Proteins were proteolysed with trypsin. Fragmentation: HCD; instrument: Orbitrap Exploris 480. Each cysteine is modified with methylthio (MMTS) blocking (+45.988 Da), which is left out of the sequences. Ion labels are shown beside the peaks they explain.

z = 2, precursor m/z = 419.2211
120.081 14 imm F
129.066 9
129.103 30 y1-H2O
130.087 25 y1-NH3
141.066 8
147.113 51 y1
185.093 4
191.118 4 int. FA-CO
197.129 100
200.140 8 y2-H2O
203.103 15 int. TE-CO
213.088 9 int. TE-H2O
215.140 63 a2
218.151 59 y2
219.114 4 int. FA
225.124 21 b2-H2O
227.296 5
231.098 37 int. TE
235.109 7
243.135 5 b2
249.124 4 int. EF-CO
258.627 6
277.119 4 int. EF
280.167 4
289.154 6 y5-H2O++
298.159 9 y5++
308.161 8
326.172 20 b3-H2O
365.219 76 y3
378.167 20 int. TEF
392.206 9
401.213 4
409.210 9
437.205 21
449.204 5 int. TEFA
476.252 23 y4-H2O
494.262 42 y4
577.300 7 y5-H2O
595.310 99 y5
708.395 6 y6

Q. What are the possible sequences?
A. ELTEFAK
Estimated confidence: 0.98

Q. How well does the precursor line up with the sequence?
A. The calculated m/z is 419.2213, so the error is -0.4 ppm.

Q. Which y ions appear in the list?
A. y1, y2, y3, y4, y5 and y6.

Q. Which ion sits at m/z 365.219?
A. The peak at m/z 365.219 is the ion y3, which here means the last 3 residues (FAK), charge 1+.

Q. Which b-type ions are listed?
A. b2.